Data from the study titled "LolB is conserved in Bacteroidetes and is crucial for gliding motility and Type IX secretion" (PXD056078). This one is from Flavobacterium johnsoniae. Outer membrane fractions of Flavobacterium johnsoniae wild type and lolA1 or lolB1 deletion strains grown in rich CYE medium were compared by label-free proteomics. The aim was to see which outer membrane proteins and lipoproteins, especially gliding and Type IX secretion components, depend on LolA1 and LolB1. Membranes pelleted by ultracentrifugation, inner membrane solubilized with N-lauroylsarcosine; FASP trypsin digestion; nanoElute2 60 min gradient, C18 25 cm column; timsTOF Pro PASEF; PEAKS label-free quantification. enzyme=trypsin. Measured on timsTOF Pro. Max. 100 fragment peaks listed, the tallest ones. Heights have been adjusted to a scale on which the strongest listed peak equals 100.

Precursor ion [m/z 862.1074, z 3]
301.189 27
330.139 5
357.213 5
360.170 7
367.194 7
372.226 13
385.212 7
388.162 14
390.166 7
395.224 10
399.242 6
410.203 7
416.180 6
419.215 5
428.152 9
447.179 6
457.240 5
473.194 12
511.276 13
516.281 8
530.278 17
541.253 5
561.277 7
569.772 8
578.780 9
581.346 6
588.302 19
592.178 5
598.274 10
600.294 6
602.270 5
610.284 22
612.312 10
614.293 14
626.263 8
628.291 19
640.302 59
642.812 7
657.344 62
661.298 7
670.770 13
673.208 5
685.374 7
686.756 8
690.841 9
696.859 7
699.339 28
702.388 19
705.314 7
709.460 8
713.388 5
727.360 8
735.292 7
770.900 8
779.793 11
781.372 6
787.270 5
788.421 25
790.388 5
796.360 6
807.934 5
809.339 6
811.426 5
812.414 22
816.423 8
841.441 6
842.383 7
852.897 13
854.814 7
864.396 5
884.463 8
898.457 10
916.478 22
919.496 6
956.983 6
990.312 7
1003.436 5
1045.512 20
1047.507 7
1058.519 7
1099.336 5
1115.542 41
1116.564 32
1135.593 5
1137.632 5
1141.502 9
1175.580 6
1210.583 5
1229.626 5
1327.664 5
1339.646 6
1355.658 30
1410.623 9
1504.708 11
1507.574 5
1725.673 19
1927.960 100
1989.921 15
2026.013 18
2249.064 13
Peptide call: MANAGLVPSDVTQAIAEQSLESAPGK (prob. 90%)
Mods: none; Intensity explained: 40%; Cleavages seen: 11 of 25; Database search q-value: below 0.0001; Order not shown by the fragments: M1-A4, G5-V7, P8-S9, D10-A14, S19-L20, E21-S22, P24-K26
Matched peaks:
ion	m/z
y3	301.189
y4	372.226
y6	588.302
y8	788.421
y9	916.478
y10	1045.512
y11	1116.564
y12	1229.626
y19	1927.960
b4	388.162
b7	657.344
b9	841.441
b14	1355.658
y9-H2O	898.457
b5-NH3	428.152
b6-NH3	541.253
b7-NH3	640.302
a4	360.170
int. AIAE	385.212
int. AEQS	416.180